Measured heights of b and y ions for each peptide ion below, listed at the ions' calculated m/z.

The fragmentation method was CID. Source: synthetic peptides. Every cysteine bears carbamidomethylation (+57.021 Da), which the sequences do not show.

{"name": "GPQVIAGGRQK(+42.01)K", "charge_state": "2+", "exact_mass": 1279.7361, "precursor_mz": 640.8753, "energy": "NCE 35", "peak_list": {"786.458": [100, "y7"],"715.421": [75, "y6"],"899.542": [65, "y8"],"382.208": [22, "b4"],"998.611": [21, "y9"],"658.399": [20, "y5"],"566.330": [15, "b6"],"623.351": [15, "b7"],"495.293": [13, "b5"],"283.140": [11, "b3"],"450.275": [11, "y8^2+"],"612.365": [9, "y11^2+"],"1134.638": [9, "b11"],"567.823": [8, "b11^2+"],"836.474": [8, "b9"],"964.532": [7, "b10"],"317.218": [5, "y2"],"499.809": [5, "y9^2+"],"563.838": [4, "y10^2+"],"601.378": [4, "y4"],"1126.669": [3, "y10"],"358.214": [2, "y6^2+"],"445.277": [2, "y3"],"393.733": [1, "y7^2+"],"482.770": [1, "b10^2+"],"680.373": [1, "b8"]}}

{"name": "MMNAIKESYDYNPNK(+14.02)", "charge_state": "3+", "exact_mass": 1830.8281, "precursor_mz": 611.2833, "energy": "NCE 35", "peak_list": {"785.381": [100, "y13^2+"],"850.901": [22, "y14^2+"],"728.359": [13, "y12^2+"],"764.357": [10, "y6"],"372.224": [9, "y3"],"592.260": [9, "b10^2+"],"636.299": [8, "y10^2+"],"649.330": [8, "y5"],"692.841": [8, "y11^2+"],"486.267": [7, "y4"],"730.813": [6, "b12^2+"],"263.088": [5, "b2"],"448.168": [4, "b4"],"561.252": [4, "b5"],"186.616": [3, "y3^2+"],"377.131": [3, "b3"],"325.169": [2, "y5^2+"],"453.215": [2, "b8^2+"],"464.214": [2, "y7^2+"],"507.730": [2, "y8^2+"],"534.746": [2, "b9^2+"],"673.791": [2, "b11^2+"],"905.422": [2, "b8"],"927.421": [2, "y7"],"1183.512": [2, "b10"],"382.682": [1, "y6^2+"],"1014.453": [1, "y8"],"1068.485": [1, "b9"]}}

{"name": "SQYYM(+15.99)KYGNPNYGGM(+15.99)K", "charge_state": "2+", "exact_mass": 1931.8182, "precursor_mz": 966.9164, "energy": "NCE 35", "peak_list": {"782.350": [100, "y7"],"859.371": [56, "y14^2+"],"953.415": [56, "y9"],"1116.478": [56, "y10"],"1151.483": [56, "b9"],"777.839": [22, "y13^2+"],"896.393": [22, "y8"],"980.418": [22, "b7"],"1244.573": [22, "y11"],"1391.608": [11, "y12"]}}

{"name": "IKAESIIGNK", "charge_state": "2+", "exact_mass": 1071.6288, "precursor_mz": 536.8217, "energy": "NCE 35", "peak_list": {"831.457": [100, "y8"],"480.280": [36, "y9^2+"],"242.186": [12, "b2"],"760.420": [12, "y7"],"631.377": [11, "y6"],"755.466": [8, "b7"],"318.177": [7, "y3"],"431.261": [5, "y4"],"642.382": [4, "b6"],"442.266": [3, "b4"],"926.531": [3, "b9"],"313.223": [2, "b3"],"529.298": [2, "b5"],"812.488": [2, "b8"],"544.345": [1, "y5"],"959.552": [1, "y9"]}}

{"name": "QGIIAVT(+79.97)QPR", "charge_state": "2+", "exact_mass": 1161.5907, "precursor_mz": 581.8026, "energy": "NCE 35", "peak_list": {"483.293": [100, "b5"],"751.350": [74, "y6"],"680.313": [43, "y5"],"864.434": [37, "y7"],"272.172": [34, "y2"],"299.171": [31, "b3"],"432.721": [20, "y7^2+"],"400.230": [19, "y3"],"517.773": [18, "y9^2+"],"412.255": [13, "b4"],"489.263": [12, "y8^2+"],"175.119": [9, "y1"],"763.375": [5, "b7"],"1034.539": [5, "y9"],"891.434": [4, "b8"],"977.518": [4, "y8"],"988.486": [4, "b9"],"186.087": [3, "b2"],"340.660": [2, "y5^2+"],"376.179": [2, "y6^2+"],"581.244": [1, "y4"]}}

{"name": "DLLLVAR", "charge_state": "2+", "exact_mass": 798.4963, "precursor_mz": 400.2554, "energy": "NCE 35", "peak_list": {"458.309": [100, "y4"],"571.393": [93, "y5"],"342.202": [62, "b3"],"345.224": [52, "y3"],"229.118": [50, "b2"],"455.286": [41, "b4"],"246.156": [13, "y2"],"554.355": [13, "b5"],"342.742": [7, "y6^2+"],"286.200": [5, "y5^2+"],"175.119": [2, "y1"],"229.658": [2, "y4^2+"],"625.392": [2, "b6"]}}